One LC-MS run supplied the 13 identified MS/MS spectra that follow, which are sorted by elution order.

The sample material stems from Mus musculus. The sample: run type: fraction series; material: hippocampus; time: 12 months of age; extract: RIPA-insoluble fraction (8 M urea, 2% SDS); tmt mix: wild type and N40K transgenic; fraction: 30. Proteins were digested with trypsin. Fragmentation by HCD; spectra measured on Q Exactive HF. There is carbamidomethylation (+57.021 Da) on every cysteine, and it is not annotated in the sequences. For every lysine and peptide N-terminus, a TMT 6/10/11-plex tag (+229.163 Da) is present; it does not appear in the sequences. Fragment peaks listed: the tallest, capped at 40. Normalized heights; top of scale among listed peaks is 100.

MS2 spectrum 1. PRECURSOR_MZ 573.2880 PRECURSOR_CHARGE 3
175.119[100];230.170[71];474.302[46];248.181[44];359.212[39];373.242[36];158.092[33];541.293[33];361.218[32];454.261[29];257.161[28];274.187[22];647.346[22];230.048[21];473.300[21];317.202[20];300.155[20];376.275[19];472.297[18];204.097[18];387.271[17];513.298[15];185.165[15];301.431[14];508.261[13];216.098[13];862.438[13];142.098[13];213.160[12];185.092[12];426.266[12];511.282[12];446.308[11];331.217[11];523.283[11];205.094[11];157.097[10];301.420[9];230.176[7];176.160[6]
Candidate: SHSPSMSQSGSQLR
Reliability: 90%
Formula: C66[13C]4H117N22[15N]O25S
Precursor error: +0.3 ppm
Measured neutral mass: 1716.842 Da
Fragment ions: 175.119 y1, 230.170 whole tag, 158.092 y1-NH3, 541.293 b3, 454.261 b2, 647.346 y6, 317.202 b1, 513.298 a3, 862.438 y8, 426.266 a2, 523.283 b3-H2O

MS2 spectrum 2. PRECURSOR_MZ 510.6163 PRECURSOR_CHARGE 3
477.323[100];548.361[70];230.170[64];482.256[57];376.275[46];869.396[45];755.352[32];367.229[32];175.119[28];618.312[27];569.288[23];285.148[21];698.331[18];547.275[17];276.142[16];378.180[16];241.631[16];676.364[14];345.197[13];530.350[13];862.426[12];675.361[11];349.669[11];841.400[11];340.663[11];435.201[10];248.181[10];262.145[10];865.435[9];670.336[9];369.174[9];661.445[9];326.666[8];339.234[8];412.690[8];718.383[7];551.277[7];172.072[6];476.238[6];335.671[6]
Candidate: HDSEGNLATK
Reliability: 99%
Formula: C59[13C]8H110N16[15N]2O22
Precursor error: +1.3 ppm
Measured neutral mass: 1528.827 Da
Fragment ions: 477.323 y2, 548.361 y3, 230.170 whole tag, 482.256 b2, 376.275 y1, 869.396 b6, 755.352 b5, 367.229 b1, 569.288 b3, 285.148 b3++, 698.331 b4, 276.142 b3-H2O++, 378.180 b5++, 241.631 b2++, 530.350 y3-H2O, 349.669 b4++, 841.400 a6, 340.663 b4-H2O++, 435.201 b6++, 670.336 a4, 369.174 b5-H2O++, 661.445 y4, 339.234 a1, 551.277 b3-H2O, 172.072 int(GN)

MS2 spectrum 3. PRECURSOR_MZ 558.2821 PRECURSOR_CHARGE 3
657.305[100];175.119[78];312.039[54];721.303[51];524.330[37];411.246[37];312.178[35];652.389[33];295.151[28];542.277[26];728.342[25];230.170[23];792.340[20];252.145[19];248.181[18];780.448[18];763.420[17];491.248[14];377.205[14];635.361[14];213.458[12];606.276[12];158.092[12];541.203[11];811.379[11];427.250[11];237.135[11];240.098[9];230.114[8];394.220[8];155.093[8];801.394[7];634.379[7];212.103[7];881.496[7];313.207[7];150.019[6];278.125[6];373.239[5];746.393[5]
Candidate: M(ox)NDDATQQLVHR
Reliability: 99%
Formula: C65[13C]4H114N21[15N]O24S
Precursor error: +2.6 ppm
Measured neutral mass: 1671.824 Da
Fragment ions: 657.305 b4-CH4SO, 175.119 y1, 721.303 b4, 524.330 y4, 411.246 y3, 312.178 y2, 652.389 y5, 295.151 y2-NH3, 542.277 b3-CH4SO, 728.342 b5-CH4SO, 230.170 whole tag, 792.340 b5, 780.448 y6, 763.420 y6-NH3, 491.248 b2, 377.205 b1, 635.361 y5-NH3, 606.276 b3, 158.092 y1-NH3, 427.250 b2-CH4SO, 237.135 int(VH), 230.114 int(TQ), 394.220 y3-NH3, 212.103 int(TQ-H2O), 881.496 y7

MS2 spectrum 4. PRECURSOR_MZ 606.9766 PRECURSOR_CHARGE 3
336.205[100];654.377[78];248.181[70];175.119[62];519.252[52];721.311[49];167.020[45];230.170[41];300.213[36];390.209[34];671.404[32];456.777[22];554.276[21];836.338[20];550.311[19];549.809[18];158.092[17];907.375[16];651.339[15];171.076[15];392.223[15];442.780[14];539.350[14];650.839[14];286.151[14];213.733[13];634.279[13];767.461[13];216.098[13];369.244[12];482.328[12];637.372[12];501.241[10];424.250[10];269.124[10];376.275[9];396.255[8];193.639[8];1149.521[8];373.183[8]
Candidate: RLGDLQADSDESQR
Reliability: 99%
Formula: C70[13C]4H124N23[15N]O29
Precursor error: +0.5 ppm
Measured neutral mass: 1817.908 Da
Fragment ions: 336.205 b4++, 654.377 b4-NH3, 175.119 y1, 519.252 y4, 721.311 y6, 230.170 whole tag, 390.209 y3, 671.404 b4, 456.777 b6++, 836.338 y7, 550.311 b8++ isotope, 549.809 b8++, 158.092 y1-NH3, 907.375 y8, 651.339 b10++ isotope, 539.350 b3-NH3, 650.839 b10++, 286.151 y2-NH3, 634.279 y5, 767.461 b5-NH3, 216.098 int(SQ), 482.328 b2-NH3, 501.241 y4-H2O, 193.639 b1++, 373.183 y3-NH3

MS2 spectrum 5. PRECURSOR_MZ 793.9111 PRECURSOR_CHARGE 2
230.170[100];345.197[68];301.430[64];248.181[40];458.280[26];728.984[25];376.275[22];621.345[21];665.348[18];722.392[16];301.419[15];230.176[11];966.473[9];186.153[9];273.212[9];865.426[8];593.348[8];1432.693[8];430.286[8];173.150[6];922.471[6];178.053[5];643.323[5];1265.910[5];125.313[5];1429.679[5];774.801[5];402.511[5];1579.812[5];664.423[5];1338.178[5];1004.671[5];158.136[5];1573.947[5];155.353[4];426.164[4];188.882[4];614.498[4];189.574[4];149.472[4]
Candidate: DLYTAECEK
Reliability: 99%
Formula: C63[13C]8H113N13[15N]2O23S
Precursor error: +0.8 ppm
Measured neutral mass: 1585.808 Da
Fragment ions: 230.170 whole tag, 345.197 b1, 458.280 b2, 376.275 y1, 621.345 b3, 665.348 y3, 722.392 b4, 966.473 y6, 865.426 y5, 593.348 a3, 430.286 a2, 922.471 b6

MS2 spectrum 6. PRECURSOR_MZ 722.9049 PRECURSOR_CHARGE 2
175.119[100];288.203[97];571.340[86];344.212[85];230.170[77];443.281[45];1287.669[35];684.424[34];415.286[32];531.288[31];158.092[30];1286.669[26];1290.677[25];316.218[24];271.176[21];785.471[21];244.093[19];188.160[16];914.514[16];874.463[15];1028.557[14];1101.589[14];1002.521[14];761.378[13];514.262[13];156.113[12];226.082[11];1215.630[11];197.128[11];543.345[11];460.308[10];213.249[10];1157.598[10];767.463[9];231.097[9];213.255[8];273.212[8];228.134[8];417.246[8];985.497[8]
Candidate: NVQLTENEIR
Reliability: 99%
Formula: C58[13C]4H106N17[15N]O21
Precursor error: +4.7 ppm
Measured neutral mass: 1443.795 Da
Fragment ions: 175.119 y1, 288.203 y2, 571.340 b3, 344.212 b1, 230.170 whole tag, 443.281 b2, 684.424 b4, 415.286 a2, 531.288 y4, 158.092 y1-NH3, 316.218 a1, 271.176 y2-NH3, 785.471 b5, 244.093 int(EN), 914.514 b6, 874.463 y7, 1028.557 b7, 1101.589 y9, 1002.521 y8, 761.378 y6, 514.262 y4-NH3, 226.082 int(EN-H2O), 543.345 a3, 1157.598 b8, 767.463 b5-H2O, 231.097 int(TE), 228.134 int(VQ), 417.246 y3, 985.497 y8-NH3

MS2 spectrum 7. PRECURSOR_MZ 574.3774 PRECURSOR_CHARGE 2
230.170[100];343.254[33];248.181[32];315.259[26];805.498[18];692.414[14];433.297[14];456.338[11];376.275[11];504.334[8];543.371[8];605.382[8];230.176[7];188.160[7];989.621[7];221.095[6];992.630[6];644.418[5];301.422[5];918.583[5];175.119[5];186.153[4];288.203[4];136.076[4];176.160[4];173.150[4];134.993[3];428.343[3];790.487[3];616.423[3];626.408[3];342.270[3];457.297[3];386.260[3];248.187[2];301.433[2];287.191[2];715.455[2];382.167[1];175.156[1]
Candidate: ILSTAGK
Reliability: 99%
Formula: C46[13C]8H96N10[15N]2O14
Precursor error: +2.1 ppm
Measured neutral mass: 1146.740 Da
Fragment ions: 230.170 whole tag, 343.254 b1, 315.259 a1, 805.498 y6, 692.414 y5, 433.297 y2, 456.338 b2, 376.275 y1, 504.334 y3, 543.371 b3, 605.382 y4, 644.418 b4, 428.343 a2, 616.423 a4, 626.408 b4-H2O, 715.455 b5

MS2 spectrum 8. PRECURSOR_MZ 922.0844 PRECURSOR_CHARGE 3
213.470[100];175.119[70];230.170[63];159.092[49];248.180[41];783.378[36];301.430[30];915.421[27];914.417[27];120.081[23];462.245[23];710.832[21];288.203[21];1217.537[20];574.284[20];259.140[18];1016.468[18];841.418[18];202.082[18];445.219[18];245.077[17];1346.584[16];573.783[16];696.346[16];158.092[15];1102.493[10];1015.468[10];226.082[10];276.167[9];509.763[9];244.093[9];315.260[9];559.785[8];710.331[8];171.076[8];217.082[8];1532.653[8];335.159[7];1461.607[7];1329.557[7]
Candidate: AREETSNESADENSTMSSFWTR
Reliability: 90%
Formula: C110[13C]4H175N32[15N]O45S
Precursor error: +2.5 ppm
Measured neutral mass: 2763.231 Da
Fragment ions: 175.119 y1, 230.170 whole tag, 159.092 W immonium, 783.378 y6, 915.421 y7 isotope, 914.417 y7, 120.081 F immonium, 462.245 y3, 574.284 b8++ isotope, 259.140 y2-NH3, 202.082 int(SN), 445.219 y3-NH3, 245.077 int(DE), 573.783 b8++, 696.346 y5, 158.092 y1-NH3, 1102.493 y9, 1015.468 y8, 226.082 int(NE-H2O), 276.167 y2, 244.093 int(NE), 710.331 b11++, 217.082 int(ES)

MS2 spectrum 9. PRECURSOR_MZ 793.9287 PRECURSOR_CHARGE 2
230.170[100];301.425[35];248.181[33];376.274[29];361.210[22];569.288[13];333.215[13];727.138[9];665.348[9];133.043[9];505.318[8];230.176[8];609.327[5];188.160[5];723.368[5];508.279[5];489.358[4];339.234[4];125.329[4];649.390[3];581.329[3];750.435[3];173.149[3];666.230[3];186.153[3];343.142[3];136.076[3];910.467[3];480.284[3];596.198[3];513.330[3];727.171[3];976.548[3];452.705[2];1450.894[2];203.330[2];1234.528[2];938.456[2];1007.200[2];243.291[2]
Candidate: MFTNNTCLK
Reliability: 99%
Formula: C63[13C]8H117N15[15N]2O19S2
Precursor error: +4.2 ppm
Measured neutral mass: 1585.843 Da
Fragment ions: 230.170 whole tag, 376.274 y1, 361.210 b1, 333.215 a1, 133.043 C(cam) immonium, 609.327 b3, 723.368 b4, 508.279 b2, 489.358 y2, 649.390 y3, 581.329 a3, 750.435 y4, 910.467 a6, 480.284 a2, 938.456 b6

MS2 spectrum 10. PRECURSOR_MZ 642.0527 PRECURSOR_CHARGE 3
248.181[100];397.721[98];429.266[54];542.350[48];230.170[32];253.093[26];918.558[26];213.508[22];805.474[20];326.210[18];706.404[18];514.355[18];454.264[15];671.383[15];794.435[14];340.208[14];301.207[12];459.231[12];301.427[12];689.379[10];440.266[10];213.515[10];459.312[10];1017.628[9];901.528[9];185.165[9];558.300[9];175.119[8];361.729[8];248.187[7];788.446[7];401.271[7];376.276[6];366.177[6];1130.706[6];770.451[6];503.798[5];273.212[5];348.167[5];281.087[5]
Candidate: MAKEVEVRM(ox)K
Reliability: 90%
Formula: C75[13C]12H153N18[15N]3O22S2
Precursor error: +5.6 ppm
Measured neutral mass: 1923.136 Da
Fragment ions: 230.170 whole tag, 918.558 b4, 454.264 y5++, 340.208 y3++, 459.312 y2-CH4SO, 1017.628 b5, 901.528 b4-NH3, 376.276 y1, 503.798 y6++

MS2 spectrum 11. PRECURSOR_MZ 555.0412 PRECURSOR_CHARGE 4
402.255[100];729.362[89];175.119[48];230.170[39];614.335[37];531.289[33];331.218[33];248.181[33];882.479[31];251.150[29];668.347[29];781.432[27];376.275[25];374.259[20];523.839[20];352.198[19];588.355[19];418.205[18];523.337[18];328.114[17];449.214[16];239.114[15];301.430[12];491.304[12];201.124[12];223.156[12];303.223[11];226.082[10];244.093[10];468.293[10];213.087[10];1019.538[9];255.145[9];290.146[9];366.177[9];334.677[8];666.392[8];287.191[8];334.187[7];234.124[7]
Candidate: TAPDDLQDLHTLHLQDR
Reliability: 99%
Formula: C92[13C]4H154N27[15N]O32
Precursor error: -1.4 ppm
Measured neutral mass: 2216.136 Da
Fragment ions: 402.255 b2, 729.362 b5, 175.119 y1, 230.170 whole tag, 614.335 b4, 531.289 y4, 331.218 b1, 882.479 y7, 251.150 int(LH), 668.347 y5, 781.432 y6, 374.259 a2, 352.198 int(LHT), 418.205 y3, 328.114 int(PDD), 239.114 int(HT), 223.156 int(LH-CO), 303.223 a1, 244.093 int(QD), 213.087 int(PD), 1019.538 y8, 290.146 y2, 366.177 int(DLH), 334.677 y5++, 334.187 int(LHT-H2O)

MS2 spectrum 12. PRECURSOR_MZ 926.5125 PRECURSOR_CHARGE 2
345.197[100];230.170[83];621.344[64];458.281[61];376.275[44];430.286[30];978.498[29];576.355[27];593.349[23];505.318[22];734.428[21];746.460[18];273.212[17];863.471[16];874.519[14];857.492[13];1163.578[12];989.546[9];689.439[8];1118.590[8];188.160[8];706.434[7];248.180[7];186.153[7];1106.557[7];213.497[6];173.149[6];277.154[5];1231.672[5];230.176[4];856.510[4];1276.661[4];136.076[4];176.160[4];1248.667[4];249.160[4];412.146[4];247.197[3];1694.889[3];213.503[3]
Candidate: DLYLEDQGLAEK
Reliability: 99%
Formula: C77[13C]8H136N16[15N]2O27
Precursor error: +3.9 ppm
Measured neutral mass: 1851.010 Da
Fragment ions: 345.197 b1, 230.170 whole tag, 621.344 b3, 458.281 b2, 376.275 y1, 430.286 a2, 978.498 b6, 576.355 y3, 593.349 a3, 505.318 y2, 734.428 b4, 746.460 y5, 863.471 b5, 874.519 y6, 857.492 y6-NH3, 1163.578 b8, 989.546 y7, 689.439 y4, 1118.590 y8, 706.434 a4, 1106.557 b7, 277.154 int(LY), 1231.672 y9, 856.510 y6-H2O, 1276.661 b9, 136.076 Y immonium, 1248.667 a9, 249.160 int(LY-CO)

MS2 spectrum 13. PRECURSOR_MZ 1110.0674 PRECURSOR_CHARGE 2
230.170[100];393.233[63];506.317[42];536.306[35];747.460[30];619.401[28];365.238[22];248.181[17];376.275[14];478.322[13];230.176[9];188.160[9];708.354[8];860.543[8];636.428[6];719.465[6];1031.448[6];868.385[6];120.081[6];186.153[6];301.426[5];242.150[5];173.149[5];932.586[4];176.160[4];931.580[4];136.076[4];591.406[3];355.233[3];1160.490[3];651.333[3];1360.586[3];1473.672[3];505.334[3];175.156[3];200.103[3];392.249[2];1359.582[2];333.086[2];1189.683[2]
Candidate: YILQLAQEYCGDCK
Reliability: 99%
Formula: C92[13C]8H157N21[15N]2O29S2
Precursor error: +1.5 ppm
Measured neutral mass: 2218.120 Da
Fragment ions: 230.170 whole tag, 393.233 b1, 506.317 b2, 536.306 y2, 747.460 b4, 619.401 b3, 365.238 a1, 376.275 y1, 478.322 a2, 708.354 y4, 860.543 b5, 719.465 a4, 1031.448 y6, 868.385 y5, 242.150 int(LQ), 932.586 b6 isotope, 931.580 b6, 136.076 Y immonium, 591.406 a3, 355.233 int(ILQ), 1160.490 y7, 651.333 y3, 1360.586 y9 isotope, 200.103 int(AQ), 1359.582 y9, 333.086 int(CGD)